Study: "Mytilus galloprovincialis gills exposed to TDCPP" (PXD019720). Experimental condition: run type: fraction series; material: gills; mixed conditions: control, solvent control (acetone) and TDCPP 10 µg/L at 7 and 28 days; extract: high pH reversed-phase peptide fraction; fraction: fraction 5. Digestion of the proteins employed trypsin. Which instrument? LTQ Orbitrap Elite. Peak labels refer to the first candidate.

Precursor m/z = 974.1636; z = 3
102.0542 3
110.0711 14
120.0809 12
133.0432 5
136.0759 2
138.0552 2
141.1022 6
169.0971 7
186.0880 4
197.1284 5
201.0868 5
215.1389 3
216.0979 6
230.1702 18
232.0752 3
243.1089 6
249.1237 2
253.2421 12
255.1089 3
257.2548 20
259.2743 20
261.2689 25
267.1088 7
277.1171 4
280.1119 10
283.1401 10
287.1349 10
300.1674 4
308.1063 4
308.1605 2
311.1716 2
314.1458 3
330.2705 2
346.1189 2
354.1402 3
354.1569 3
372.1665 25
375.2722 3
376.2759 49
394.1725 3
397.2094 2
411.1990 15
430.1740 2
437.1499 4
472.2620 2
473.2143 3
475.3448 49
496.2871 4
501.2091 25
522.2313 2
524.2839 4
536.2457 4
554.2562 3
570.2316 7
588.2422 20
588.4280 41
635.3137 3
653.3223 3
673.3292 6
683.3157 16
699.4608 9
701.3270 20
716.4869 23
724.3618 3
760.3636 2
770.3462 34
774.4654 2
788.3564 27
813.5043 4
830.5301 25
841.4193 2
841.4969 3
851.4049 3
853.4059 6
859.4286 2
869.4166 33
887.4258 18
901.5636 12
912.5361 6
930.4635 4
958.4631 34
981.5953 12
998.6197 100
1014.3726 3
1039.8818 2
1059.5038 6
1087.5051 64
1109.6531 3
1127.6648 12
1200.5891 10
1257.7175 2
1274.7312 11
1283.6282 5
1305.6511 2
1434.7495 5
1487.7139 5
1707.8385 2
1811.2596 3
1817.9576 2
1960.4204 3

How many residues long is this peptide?
Residue count: 24.

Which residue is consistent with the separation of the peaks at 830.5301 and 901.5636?
The residue mass of alanine (A) is 71.0371, which matches the gap of 71.0335.

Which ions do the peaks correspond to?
{"376.2759": "y1 +K(+229.16)", "475.3448": "y2 +V", "588.4280": "y3 +L", "716.4869": "y4 +Q", "830.5301": "y5 +N", "901.5636": "y6 +A", "998.6197": "y7 +P", "1127.6648": "y8 +E", "1274.7312": "y9 +F", "1434.7495": "y10 +C(+57.02)", "372.1665": "b3 +AYH", "501.2091": "b4 +E", "588.2422": "b5 +S", "701.3270": "b6 +L", "788.3564": "b7 +S", "887.4258": "b8 +V", "958.4631": "b9 +A", "1087.5051": "b10 +E", "1200.5891": "b11 +I", "699.4608": "y4-NH3", "813.5043": "y5-NH3", "981.5953": "y7-NH3", "1109.6531": "y8-H2O", "354.1569": "b3-H2O", "570.2316": "b5-H2O", "683.3157": "b6-H2O", "770.3462": "b7-H2O", "869.4166": "b8-H2O", "1283.6282": "b12-H2O", "473.2143": "a4", "673.3292": "a6", "760.3636": "a7", "859.4286": "a8", "930.4635": "a9", "1059.5038": "a10", "141.1022": "int(PA-CO)", "169.0971": "int(PA)", "186.0880": "int(NA)", "197.1284": "int(IT-H2O)", "201.0868": "int(AE)", "215.1389": "int(IT)", "216.0979": "int(TN)", "232.0752": "int(AC(+57.02))", "243.1089": "int(NQ)", "249.1237": "int(FE-CO)", "267.1088": "int(HE)", "277.1171": "int(FE)", "280.1119": "int(C(+57.02)F-CO)", "283.1401": "int(PAN)", "287.1349": "int(TNA)", "308.1063": "int(C(+57.02)F)", "314.1458": "int(ANQ)", "346.1189": "int(NAC(+57.02))", "354.1402": "int(HES)", "411.1990": "int(PANQ)", "430.1740": "int(YHE)", "437.1499": "int(C(+57.02)FE)", "524.2839": "int(PANQL)", "102.0542": "imm(E)", "110.0711": "imm(H)", "120.0809": "imm(F)", "133.0432": "imm(C(cam))", "136.0759": "imm(Y)", "230.1702": "intact tag"}

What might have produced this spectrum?
AYHESLSVAEITNAC(+57.02)FEPANQLVK(+229.16)
Confidence: secure, 99%
Alternative assignments: none

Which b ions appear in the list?
b3, b4, b5, b6, b7, b8, b9, b10 and b11.

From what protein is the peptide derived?
Tubulin alpha chain (MGAL_10B068882, A0A8B6G8T6), residues 281 to 304 (other genes whose proteins hold it: 2).